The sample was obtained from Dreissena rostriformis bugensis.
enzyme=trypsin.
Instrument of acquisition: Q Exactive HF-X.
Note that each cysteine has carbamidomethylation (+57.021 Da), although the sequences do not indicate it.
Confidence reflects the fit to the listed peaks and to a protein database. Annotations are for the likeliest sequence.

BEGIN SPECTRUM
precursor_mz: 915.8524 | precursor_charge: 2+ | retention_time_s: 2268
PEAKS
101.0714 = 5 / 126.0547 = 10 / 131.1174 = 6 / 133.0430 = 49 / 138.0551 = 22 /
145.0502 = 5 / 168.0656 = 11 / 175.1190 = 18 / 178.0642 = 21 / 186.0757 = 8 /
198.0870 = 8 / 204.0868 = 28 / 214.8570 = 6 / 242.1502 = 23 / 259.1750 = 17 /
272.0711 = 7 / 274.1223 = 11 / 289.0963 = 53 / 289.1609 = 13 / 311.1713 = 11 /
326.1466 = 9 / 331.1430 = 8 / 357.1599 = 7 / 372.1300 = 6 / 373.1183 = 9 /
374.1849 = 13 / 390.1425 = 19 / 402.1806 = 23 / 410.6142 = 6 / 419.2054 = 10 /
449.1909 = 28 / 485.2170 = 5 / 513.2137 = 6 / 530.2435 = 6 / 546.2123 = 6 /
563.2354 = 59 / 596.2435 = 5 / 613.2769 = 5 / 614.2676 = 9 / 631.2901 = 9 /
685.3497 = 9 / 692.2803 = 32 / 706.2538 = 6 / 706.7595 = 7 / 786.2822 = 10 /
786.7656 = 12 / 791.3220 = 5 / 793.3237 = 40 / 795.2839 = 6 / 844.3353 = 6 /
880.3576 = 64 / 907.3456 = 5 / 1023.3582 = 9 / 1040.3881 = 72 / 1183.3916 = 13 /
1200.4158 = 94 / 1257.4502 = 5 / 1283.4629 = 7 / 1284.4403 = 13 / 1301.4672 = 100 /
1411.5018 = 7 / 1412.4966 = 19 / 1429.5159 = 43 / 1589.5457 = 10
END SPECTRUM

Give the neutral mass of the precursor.
The value is 1829.690 Da, the product of (m/z − 1.00728) and 2.

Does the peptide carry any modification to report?
No, none to report.

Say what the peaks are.
- y1, 175.1190
- y2, 289.1609
- y3, 449.1909
- y4, 563.2354
- y5, 692.2803
- y6, 793.3237
- y7, 880.3576
- y8, 1040.3881
- y9, 1200.4158
- y10, 1301.4672
- y11, 1429.5159
- y12, 1589.5457
- y12^2, 795.2839
- b3, 242.1502
- b4, 402.1806
- b5, 530.2435
- b6, 631.2901
- b7, 791.3220
- y4-NH3, 546.2123
- y8-NH3, 1023.3582
- y9-NH3, 1183.3916
- y10-H2O, 1283.4629
- y10-NH3, 1284.4403
- y11-H2O, 1411.5018
- y11-NH3, 1412.4966
- y11-H2O^2, 706.2538
- y11-NH3^2, 706.7595
- y12-H2O^2, 786.2822
- y12-NH3^2, 786.7656
- b5-NH3, 513.2137
- b6-H2O, 613.2769
- b6-NH3, 614.2676
- a2, 101.0714
- a4, 374.1849
- prec-NH3^2, 907.3456
- internal-LC, 274.1223
- internal-CQ, 289.0963
- internal-GLC, 331.1430
- internal-CQT, 390.1425
- C(cam) immonium, 133.0430

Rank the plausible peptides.
AGLCQTCCSTENCNR
Confidence in the match: very strong